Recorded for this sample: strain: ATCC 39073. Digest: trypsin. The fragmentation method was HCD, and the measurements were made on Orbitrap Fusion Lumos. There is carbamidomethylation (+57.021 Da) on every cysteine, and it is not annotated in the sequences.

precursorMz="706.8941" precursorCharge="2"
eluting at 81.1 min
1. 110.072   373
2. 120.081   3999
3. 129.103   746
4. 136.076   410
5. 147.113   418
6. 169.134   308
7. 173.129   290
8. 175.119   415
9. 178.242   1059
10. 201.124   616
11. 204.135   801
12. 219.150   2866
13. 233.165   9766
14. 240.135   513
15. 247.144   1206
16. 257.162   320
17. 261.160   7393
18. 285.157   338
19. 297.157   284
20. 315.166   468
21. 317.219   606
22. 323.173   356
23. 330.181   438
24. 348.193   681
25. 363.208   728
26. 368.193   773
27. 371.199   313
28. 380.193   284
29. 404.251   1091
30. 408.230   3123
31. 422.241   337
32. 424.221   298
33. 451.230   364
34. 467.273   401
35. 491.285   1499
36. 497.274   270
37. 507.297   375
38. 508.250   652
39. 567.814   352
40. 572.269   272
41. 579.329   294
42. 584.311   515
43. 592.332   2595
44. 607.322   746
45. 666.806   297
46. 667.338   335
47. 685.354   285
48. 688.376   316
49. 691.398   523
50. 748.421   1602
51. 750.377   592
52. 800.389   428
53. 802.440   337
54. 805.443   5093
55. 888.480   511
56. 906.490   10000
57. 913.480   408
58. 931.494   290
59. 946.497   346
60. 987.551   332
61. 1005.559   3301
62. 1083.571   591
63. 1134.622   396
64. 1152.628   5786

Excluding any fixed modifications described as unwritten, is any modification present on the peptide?
Modifications to report: none.

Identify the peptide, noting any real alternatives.
FIFVTGGVTSSLGK (99%)

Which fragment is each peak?
906.490 [y10] | 233.165 [a2] | 261.160 [b2] | 1152.628 [y12] | 805.443 [y9] | 120.081 [F immonium] | 1005.559 [y11] | 408.230 [b3] | 219.150 [int(FV-CO)] | 592.332 [y6] | 748.421 [y8] | 491.285 [y5] | 247.144 [int(FV)] | 404.251 [y4] | 204.135 [y2] | 129.103 [y1-H2O] | 348.193 [int(FVT)] | 201.124 [int(VT)] | 317.219 [y3] | 691.398 [y7] | 888.480 [y10-H2O] | 315.166 [int(VTGG)] | 330.181 [int(FVT-H2O)] | 147.113 [y1] | 1134.622 [y12-H2O] | 507.297 [b4] | 567.814 [y12-H2O²⁺] | 987.551 [y11-H2O] | 173.129 [int(VT-CO)]

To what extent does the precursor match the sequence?
A theoretical m/z of 706.8928 puts the error at +1.8 ppm.

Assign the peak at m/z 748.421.
m/z 748.421 corresponds to y8, i.e. the last 8 residues (GVTSSLGK), charge 1+.